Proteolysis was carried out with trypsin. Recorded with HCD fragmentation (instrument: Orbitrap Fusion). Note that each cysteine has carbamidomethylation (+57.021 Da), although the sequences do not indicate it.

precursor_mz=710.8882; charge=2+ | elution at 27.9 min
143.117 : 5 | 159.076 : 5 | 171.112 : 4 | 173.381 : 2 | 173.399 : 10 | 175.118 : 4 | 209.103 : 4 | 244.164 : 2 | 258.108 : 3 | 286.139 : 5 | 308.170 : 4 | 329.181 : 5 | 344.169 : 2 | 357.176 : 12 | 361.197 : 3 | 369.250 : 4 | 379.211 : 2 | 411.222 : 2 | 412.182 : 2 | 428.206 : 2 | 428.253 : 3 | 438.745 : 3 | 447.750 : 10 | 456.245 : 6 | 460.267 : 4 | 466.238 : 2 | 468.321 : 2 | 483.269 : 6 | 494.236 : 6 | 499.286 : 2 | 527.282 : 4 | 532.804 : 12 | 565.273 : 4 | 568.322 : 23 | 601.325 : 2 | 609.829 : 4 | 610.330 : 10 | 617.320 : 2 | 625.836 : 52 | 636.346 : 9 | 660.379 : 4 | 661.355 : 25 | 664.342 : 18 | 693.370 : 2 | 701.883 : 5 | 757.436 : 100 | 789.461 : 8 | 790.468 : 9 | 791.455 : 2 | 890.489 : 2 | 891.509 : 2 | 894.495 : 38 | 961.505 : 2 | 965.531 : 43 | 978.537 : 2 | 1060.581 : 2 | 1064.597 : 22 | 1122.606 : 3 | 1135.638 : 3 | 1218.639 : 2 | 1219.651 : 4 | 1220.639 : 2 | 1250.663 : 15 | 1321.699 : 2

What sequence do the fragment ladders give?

With a charge of 2+, the precursor at m/z 710.8882 amounts to 1419.762 Da as a neutral molecule.

Series: y; read from: C-terminus; start: water plus a proton (19.018):
y1 175.118: +156.100 = R
y2 361.197: +186.079 = W
y3 460.267: +99.070 = V
y5 660.379: +200.112 = possibly L/I + S, or T + V (order not shown)
y6 757.436: +97.057 = P
y7 894.495: +137.059 = H
y8 965.531: +71.036 = A
y9 1064.597: +99.066 = V
y10 1135.638: +71.041 = A
y11 1250.663: +115.025 = a gap consistent with D
y12 1321.699: +71.036 = A
Delta mass, final y ion to intact peptide (MH+): 99.07 = V

Here is the b series, read from the N-terminus and starting from a proton (1.007):
b2 171.112: +170.105 = possibly A + V, or G + L/I (order not shown)
b3 286.139: +115.027 = a gap consistent with D
b4 357.176: +71.037 = A
b5 456.245: +99.069 = V
b6 527.282: +71.037 = A
b7 664.342: +137.060 = H
b? 961.505: +297.163 = a gap that this step does not resolve
b? 1060.581: +99.076 = V
Difference between MH+ less water and the last b ion: 342.18 = possibly R + W (order not shown)

Reading, N- to C-terminus: VA[gap 115.027]AVAHP[gap 200.112]VWR (unresolved stretches are given as masses).

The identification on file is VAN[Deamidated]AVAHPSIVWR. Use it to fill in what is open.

The gap of 115.027 is N[Deamidated], calculated 115.027.
The gap of 200.112 is SI, calculated 200.116.
Total: 1419.762 Da calculated, 1419.762 Da from the precursor.

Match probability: 0.99
Ion assignments: {"a2": 143.12, "b2": 171.11, "y1": 175.12, "int(AH)": 209.10, "int(AN[Deamidated]A)": 258.11, "b3": 286.14, "int(VAH)": 308.17, "a4": 329.18, "y2-NH3": 344.17, "b4": 357.18, "y2": 361.20, "int(AVAH)": 379.21, "a5": 428.25, "y7-H2O^2": 438.75, "y7^2": 447.75, "b5": 456.25, "y3": 460.27, "y8^2": 483.27, "a6": 499.29, "b6": 527.28, "y9^2": 532.80, "y10^2": 568.32, "y11-NH3^2": 617.32, "y11^2": 625.84, "a7": 636.35, "y5": 660.38, "y12^2": 661.36, "b7": 664.34, "p-H2O^2": 701.88, "y6": 757.44, "y7": 894.50, "b10": 961.51, "y8": 965.53, "b11": 1060.58, "y9": 1064.60, "y10": 1135.64, "y11": 1250.66, "y12": 1321.70}